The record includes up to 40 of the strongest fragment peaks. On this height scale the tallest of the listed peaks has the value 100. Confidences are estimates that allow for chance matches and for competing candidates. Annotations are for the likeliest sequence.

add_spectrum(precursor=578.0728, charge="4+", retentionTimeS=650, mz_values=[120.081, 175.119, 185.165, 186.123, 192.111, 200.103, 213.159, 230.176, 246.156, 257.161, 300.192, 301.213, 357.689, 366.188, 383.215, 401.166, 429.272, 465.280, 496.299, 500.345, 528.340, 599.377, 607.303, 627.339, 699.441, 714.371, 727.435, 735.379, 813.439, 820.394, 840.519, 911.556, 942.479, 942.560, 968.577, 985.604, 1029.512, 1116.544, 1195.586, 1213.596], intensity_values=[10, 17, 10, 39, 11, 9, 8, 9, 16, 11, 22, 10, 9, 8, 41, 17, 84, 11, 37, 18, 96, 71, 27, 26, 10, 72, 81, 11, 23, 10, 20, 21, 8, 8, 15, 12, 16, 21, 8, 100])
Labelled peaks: y1+ (175.119) | y3++ (192.111) | b2+ (200.103) | y2+ (246.156) | y6++ (357.689) | y3-NH3+ (366.188) | y3+ (383.215) | int PSSE (401.166) | y4+ (496.299) | y11++ (607.303) | y5+ (627.339) | y6+ (714.371) | y7+ (813.439) | y8+ (942.479) | y9+ (1029.512) | y10+ (1116.544) | y11-H2O+ (1195.586) | y11+ (1213.596)
Sequence: AQVAQIAGK[TMT6plex]PSSEVSMIHAR (99%)
Mods: a TMT 6/10/11-plex tag on K9 | Theoretical neutral mass: 2308.2524 Da | Precursor mass error: +4.2 ppm | Bonds covered: 12 of 19 | Neutral mass: 2308.262 Da

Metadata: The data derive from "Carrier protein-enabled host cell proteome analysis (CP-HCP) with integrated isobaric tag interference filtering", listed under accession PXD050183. Sample source (organism): Escherichia coli. Sample conditions: strain: DH5-alpha; material: cell lysate digest; medium: LB broth. Digestion protease: trypsin. Acquired on Orbitrap Fusion with HCD.